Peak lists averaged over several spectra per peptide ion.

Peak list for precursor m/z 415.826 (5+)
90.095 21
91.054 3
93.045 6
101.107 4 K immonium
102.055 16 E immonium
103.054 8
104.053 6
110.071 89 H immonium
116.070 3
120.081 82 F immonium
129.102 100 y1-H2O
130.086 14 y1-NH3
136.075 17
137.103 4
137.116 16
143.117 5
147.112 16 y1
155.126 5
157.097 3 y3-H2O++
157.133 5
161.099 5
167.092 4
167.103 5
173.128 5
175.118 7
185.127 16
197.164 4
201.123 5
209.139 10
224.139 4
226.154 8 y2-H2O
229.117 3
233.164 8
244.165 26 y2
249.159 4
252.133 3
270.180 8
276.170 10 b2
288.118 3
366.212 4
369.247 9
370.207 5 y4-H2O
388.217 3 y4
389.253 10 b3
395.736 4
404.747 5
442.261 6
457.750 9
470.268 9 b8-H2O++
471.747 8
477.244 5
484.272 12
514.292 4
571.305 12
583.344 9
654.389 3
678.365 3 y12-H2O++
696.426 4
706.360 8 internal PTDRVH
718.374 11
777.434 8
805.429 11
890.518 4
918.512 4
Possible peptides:
- FKLPTDRVHVHVEEGSPK: probable
Molecular formula: C93H147N27O27 | Calculated mass: 2074.0960 Da | Matched intensity: 56% | Bond coverage: 5 of 17

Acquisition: Species: Escherichia coli. Fragmentation technique: HCD.